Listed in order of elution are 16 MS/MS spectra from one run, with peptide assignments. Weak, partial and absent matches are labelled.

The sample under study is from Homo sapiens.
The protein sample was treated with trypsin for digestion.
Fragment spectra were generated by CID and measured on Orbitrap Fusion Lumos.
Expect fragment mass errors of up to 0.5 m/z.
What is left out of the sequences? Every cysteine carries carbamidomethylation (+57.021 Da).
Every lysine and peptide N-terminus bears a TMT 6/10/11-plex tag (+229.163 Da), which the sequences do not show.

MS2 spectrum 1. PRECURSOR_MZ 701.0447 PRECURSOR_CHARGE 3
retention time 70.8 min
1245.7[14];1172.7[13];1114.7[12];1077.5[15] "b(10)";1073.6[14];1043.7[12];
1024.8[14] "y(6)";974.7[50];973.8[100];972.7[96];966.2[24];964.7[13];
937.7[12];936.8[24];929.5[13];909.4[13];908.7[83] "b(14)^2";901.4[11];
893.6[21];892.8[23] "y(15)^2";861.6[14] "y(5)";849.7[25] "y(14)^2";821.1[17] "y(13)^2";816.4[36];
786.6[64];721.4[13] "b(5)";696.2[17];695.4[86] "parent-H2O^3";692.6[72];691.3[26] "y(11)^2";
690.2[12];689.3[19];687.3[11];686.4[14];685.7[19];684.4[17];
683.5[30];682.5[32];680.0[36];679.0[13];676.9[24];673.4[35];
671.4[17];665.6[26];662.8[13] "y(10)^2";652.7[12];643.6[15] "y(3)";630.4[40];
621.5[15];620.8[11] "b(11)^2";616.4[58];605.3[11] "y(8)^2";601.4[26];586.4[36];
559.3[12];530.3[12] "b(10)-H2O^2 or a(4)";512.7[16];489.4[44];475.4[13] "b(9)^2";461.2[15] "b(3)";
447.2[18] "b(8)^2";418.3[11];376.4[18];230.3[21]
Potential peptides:
- SSGPYGGGGQYFAKPR[+14.0157]	85%

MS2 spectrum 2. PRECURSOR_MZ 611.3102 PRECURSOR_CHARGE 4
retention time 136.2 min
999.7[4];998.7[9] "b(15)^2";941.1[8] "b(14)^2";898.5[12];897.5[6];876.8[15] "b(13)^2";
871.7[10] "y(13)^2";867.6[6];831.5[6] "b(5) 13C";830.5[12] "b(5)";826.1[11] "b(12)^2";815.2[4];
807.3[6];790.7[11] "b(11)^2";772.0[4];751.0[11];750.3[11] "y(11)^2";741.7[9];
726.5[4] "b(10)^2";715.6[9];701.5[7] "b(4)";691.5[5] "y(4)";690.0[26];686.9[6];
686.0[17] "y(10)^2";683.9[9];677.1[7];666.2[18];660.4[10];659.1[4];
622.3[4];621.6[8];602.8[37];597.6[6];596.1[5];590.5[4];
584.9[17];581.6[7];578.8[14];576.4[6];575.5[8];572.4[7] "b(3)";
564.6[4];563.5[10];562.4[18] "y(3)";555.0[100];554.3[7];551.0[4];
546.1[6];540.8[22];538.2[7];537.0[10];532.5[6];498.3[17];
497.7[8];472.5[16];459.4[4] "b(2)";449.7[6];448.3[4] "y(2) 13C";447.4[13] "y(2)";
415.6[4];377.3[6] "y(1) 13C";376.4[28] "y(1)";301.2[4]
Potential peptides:
- TQLEELEDELQATEDAK and a sodium ion in place of a proton (+21.982 Da), position not fixed by the fragments	90%

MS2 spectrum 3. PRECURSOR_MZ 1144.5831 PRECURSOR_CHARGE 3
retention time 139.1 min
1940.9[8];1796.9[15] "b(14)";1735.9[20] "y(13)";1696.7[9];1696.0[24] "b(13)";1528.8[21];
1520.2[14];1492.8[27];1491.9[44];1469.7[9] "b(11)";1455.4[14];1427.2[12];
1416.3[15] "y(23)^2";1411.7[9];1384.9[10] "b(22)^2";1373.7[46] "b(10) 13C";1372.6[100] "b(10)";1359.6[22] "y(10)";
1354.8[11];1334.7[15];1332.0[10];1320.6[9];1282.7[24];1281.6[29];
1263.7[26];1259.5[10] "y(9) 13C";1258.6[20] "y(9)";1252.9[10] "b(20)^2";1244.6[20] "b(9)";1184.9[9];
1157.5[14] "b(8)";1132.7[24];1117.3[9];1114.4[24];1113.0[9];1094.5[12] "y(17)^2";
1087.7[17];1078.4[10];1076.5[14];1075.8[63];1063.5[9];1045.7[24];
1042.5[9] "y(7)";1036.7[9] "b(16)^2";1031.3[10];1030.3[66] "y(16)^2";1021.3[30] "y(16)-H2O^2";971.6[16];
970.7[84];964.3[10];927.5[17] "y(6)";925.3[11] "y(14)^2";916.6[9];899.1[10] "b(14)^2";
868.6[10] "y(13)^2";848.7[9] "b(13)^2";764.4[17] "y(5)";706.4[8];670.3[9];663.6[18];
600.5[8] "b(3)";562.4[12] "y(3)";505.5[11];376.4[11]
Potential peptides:
- ALWLSDNQSQPLLTFQTDTDYTTGEK as its M+1 isotope	45%
- ALWLSDNQSQPLLTFQ[+0.9840]TDTDYTTGEK	40%
The extra dalton could be deamidation or an isotope peak.

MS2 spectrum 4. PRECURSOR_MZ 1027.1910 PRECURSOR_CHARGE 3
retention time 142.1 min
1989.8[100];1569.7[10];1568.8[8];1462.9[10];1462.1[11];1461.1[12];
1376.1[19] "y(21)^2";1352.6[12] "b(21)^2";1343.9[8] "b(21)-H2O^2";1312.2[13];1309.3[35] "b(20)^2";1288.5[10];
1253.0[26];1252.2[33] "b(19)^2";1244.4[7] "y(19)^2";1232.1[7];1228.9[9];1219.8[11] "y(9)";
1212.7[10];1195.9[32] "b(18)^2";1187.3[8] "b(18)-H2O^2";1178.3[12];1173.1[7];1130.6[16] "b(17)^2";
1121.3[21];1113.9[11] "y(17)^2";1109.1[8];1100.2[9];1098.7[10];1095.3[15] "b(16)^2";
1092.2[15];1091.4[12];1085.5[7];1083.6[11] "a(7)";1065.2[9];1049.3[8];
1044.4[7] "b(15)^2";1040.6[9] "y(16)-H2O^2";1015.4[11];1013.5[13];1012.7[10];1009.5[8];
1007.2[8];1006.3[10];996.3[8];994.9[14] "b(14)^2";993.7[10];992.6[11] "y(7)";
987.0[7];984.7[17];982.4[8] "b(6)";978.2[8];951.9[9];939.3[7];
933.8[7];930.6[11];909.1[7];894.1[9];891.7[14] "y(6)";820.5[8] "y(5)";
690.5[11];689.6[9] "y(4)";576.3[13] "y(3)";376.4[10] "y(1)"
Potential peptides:
- VTYMEEERN[+0.9840]FTTEQVTAMLLSK	75%
- VTYMEEERNFTTEQ[+0.9840]VTAMLLSK	10%
Positional isomers that this scan does not fully resolve.

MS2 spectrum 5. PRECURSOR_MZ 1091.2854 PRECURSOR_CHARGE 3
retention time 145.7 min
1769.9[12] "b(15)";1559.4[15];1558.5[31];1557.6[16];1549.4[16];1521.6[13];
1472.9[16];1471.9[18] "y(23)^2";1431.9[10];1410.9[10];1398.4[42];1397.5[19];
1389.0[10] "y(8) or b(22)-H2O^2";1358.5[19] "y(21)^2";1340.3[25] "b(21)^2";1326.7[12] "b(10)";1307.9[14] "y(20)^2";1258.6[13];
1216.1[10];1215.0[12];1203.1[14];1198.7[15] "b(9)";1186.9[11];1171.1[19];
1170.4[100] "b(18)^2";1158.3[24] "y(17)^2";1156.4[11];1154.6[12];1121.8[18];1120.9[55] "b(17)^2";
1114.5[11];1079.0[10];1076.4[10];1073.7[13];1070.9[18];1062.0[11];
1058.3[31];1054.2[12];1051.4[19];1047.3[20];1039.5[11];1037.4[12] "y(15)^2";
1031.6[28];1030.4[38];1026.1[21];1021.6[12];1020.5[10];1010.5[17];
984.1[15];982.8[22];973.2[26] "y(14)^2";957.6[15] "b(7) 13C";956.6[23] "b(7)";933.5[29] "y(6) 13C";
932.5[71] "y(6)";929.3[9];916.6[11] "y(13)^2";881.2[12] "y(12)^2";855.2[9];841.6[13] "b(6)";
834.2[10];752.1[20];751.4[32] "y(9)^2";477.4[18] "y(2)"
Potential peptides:
- VNLTLADLEQLAGSDLKVPNEDTK as its M+1 isotope	99%

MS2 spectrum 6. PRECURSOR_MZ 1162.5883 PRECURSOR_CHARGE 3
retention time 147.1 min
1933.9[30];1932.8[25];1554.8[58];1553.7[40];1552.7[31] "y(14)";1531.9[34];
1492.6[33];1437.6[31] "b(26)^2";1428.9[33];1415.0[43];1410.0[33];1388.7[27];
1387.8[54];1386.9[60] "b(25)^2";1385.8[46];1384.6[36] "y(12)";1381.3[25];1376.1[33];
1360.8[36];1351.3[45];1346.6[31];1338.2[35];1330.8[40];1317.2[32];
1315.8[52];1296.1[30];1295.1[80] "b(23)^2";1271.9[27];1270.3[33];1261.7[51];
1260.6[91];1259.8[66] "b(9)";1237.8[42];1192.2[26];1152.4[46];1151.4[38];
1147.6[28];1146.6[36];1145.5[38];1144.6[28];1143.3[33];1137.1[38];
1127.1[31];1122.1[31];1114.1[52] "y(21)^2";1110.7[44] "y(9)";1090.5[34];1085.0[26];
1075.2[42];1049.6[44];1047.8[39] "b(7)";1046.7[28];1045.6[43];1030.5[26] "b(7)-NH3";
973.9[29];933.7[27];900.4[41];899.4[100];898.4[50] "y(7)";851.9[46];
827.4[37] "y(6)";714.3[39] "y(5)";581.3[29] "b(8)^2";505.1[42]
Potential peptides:
- LYQSNLVLVSAIN[+0.9840]GACPAGGCLVALTCDYR	75%
- LYQSNLVLVSAINGACPAGGCLVALTCDYR as its M+1 isotope	10%

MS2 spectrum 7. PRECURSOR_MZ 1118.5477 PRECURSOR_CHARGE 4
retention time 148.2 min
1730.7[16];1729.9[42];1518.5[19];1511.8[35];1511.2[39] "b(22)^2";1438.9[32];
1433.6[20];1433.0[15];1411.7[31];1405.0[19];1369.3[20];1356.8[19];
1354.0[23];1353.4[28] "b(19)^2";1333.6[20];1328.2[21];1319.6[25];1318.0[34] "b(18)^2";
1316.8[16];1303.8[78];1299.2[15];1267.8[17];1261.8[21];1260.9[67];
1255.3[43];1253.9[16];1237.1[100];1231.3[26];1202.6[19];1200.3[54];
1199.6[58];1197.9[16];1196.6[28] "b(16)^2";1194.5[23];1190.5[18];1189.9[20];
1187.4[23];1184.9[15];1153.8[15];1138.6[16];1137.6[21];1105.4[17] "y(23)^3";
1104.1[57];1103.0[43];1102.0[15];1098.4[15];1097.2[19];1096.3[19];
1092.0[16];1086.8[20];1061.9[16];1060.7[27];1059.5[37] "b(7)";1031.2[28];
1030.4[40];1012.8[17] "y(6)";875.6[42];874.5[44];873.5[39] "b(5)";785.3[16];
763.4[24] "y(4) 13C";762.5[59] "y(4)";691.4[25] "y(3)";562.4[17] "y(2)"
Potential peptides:
- QDWVDGEPTEAEKDFWELASLDCYNHLAEWK as its M+2 isotope	85%

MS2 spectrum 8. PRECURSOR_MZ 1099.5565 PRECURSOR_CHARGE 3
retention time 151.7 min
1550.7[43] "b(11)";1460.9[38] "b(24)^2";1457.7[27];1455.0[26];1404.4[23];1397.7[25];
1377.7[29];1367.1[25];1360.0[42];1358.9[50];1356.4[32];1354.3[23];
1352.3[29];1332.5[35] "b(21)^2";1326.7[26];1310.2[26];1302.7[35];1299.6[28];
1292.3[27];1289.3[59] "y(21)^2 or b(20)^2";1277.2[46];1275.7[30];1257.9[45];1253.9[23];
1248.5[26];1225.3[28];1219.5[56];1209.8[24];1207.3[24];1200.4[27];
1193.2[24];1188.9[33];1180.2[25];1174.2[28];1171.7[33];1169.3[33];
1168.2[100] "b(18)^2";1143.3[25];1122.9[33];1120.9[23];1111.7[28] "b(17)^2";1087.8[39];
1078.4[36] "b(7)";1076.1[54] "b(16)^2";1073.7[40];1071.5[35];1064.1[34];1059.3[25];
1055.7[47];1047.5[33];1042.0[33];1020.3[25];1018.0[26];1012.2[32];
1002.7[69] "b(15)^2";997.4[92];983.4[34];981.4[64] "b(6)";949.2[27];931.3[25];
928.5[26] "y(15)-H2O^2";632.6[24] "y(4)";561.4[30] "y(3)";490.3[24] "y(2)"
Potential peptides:
- NLM[+15.9949]DFDPQTDQPDQLFALLESAANK as its M+1 isotope	90%

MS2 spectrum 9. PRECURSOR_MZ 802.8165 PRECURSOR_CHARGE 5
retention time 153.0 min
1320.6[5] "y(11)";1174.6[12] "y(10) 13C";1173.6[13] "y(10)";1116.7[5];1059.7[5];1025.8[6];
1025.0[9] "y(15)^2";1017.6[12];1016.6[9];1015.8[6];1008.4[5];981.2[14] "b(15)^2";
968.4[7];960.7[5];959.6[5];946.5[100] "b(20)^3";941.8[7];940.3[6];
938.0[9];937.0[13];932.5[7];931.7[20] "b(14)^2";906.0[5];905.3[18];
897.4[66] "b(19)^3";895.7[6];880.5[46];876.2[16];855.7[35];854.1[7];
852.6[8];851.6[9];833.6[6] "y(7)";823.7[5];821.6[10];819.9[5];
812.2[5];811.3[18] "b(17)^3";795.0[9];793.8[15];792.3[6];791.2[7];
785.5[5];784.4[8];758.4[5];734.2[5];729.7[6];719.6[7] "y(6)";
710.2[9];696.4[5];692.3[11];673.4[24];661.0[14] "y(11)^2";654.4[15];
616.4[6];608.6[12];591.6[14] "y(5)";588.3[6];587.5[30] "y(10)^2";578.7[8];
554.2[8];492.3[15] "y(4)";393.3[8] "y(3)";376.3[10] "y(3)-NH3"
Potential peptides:
- FSQMLHPIFEEASDVIKEEFPNENQVVFAR as its M+1 isotope	99%

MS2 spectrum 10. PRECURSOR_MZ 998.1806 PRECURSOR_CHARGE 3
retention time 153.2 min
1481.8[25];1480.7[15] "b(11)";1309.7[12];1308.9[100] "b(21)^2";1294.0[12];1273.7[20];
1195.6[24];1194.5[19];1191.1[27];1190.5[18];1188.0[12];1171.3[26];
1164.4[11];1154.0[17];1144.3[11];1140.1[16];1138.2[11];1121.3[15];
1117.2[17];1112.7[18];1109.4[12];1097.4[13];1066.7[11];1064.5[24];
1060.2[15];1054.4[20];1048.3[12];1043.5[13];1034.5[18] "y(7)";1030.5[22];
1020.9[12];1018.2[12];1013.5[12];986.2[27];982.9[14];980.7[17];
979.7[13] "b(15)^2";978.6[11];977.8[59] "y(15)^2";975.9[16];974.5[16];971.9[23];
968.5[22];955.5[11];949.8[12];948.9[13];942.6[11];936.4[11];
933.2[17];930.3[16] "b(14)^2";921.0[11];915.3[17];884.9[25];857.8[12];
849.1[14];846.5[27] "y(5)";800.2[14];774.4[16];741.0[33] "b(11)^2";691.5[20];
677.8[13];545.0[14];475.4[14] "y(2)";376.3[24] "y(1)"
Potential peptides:
- MFPTQGFTEIVFCAVTSNEQVK as its M+1 isotope	80%
- MFPTQ[+0.9840]GFTEIVFCAVTSNEQVK	10%
The extra dalton could be deamidation or an isotope peak.

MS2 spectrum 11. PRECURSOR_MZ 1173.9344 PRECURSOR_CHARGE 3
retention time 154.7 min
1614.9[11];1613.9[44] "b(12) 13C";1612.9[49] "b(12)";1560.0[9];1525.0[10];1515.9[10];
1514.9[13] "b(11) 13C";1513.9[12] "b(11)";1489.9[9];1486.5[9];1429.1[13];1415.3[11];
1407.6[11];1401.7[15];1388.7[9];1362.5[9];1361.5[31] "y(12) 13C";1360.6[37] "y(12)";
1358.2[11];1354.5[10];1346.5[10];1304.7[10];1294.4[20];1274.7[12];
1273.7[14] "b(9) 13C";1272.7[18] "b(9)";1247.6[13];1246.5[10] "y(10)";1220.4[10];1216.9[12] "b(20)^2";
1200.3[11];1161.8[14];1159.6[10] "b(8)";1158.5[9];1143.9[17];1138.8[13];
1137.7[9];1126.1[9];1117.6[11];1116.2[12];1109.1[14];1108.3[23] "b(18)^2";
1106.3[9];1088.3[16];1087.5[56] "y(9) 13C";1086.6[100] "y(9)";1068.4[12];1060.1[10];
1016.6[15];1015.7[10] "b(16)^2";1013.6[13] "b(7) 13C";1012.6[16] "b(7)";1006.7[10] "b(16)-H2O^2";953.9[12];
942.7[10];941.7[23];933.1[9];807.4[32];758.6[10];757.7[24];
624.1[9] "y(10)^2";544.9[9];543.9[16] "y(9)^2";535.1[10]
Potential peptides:
- QQQDLVAFLQLVGCSLQGGCPGPEDAGSK as its M+2 isotope	85%

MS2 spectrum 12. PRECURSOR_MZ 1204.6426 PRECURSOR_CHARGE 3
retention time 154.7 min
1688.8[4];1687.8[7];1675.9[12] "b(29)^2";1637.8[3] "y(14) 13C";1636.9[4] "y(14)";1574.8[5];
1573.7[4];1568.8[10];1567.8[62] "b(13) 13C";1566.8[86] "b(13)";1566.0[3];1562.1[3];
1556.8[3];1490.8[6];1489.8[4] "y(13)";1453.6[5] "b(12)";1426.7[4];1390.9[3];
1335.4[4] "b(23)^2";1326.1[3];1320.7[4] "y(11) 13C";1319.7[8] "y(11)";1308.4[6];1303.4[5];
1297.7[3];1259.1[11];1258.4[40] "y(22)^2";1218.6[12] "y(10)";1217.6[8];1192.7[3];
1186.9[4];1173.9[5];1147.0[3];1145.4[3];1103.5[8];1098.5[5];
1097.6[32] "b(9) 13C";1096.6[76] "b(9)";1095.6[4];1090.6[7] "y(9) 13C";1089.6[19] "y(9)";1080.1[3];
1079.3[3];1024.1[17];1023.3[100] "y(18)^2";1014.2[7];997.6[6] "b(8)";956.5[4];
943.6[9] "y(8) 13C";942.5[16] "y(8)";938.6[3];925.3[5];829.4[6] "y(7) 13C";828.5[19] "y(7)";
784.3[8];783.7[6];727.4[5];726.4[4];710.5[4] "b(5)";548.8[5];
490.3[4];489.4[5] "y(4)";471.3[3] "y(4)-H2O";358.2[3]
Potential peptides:
- GPNLVESAVPEMIPPTLFGLTEFNPEIQVSR as its M+1 isotope	98%

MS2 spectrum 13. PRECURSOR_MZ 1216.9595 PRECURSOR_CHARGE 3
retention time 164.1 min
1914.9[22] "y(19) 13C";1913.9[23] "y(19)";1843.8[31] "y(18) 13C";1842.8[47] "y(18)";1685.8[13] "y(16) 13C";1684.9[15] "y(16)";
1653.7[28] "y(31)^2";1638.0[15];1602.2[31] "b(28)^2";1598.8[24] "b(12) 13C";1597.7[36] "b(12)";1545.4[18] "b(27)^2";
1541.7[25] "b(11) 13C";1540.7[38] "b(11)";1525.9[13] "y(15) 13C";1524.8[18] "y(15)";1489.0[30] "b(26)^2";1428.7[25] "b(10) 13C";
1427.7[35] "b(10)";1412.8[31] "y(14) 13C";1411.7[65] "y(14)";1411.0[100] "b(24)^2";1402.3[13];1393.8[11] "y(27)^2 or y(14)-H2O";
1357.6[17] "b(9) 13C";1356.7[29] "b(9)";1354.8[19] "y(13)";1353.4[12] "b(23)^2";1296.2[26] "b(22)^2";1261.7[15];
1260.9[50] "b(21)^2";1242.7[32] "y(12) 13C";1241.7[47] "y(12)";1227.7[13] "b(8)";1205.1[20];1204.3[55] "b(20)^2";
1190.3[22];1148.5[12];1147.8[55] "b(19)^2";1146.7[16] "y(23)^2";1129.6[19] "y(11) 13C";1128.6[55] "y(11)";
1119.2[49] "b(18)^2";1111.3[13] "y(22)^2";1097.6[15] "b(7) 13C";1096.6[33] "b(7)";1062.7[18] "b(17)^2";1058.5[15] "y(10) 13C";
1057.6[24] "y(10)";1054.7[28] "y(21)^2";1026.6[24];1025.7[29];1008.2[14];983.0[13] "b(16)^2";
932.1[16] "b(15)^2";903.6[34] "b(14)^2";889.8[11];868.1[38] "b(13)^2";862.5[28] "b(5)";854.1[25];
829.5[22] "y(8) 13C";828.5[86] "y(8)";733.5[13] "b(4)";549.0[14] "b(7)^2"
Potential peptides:
- LYQVEYAMEAIGHAGTCLGILANDGVLLAAER as its M+1 isotope	90%

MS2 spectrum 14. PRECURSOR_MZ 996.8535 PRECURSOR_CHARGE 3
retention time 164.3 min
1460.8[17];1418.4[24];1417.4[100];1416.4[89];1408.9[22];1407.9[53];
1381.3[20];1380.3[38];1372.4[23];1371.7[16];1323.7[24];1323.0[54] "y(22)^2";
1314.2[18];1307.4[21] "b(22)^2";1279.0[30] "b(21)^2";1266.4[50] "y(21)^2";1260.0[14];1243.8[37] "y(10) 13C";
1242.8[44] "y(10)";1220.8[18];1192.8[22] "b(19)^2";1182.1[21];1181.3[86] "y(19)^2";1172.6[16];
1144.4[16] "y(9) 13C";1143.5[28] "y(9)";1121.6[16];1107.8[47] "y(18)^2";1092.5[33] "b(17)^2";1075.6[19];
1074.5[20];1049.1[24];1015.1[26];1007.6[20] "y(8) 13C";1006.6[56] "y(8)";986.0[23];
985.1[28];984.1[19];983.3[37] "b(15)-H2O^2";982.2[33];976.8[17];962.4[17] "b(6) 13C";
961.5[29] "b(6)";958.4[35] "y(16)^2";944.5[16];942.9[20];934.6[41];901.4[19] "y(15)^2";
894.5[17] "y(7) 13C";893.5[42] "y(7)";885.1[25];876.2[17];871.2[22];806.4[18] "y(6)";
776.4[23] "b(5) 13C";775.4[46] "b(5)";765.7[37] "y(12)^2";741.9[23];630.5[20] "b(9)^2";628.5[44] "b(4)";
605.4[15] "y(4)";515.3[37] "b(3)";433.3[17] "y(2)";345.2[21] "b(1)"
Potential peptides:
- DLGIFWLNAAETWVDISSNTAGK and a sodium ion in place of a proton (+21.982 Da), position not fixed by the fragments	90%

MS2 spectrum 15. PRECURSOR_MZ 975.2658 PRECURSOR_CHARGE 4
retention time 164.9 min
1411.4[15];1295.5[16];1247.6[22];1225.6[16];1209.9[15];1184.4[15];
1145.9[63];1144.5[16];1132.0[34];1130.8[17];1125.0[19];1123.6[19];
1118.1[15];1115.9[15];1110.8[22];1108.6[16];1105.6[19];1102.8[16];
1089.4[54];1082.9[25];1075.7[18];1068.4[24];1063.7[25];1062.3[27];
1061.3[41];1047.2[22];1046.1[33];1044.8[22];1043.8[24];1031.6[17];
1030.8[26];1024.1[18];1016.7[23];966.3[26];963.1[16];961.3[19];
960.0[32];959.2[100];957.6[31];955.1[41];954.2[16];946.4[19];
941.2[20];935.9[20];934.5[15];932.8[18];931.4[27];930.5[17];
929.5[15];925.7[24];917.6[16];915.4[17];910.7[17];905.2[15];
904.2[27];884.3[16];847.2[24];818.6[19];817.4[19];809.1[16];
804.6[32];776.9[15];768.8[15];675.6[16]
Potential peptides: unidentified

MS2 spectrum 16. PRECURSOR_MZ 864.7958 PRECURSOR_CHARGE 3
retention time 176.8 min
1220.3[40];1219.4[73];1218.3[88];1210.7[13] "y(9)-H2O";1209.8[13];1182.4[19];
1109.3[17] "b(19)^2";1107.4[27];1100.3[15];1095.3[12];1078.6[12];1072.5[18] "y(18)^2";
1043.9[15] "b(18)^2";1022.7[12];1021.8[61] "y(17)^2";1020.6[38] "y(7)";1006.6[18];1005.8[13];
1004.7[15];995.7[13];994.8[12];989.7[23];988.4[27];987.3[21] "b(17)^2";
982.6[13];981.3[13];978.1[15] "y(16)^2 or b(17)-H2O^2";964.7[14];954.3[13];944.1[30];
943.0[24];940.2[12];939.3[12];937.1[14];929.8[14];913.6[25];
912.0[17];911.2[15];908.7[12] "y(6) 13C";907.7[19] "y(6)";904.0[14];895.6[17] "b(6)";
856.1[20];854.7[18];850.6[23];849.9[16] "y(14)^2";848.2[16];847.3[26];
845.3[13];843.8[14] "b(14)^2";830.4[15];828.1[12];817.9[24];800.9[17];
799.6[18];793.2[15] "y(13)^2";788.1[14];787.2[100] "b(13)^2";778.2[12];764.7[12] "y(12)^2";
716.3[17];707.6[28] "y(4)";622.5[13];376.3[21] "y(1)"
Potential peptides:
- GYTSWAIGLSVADLAESIMK, carrying a sodium ion in place of a proton (+21.982 Da) at an undetermined site	40%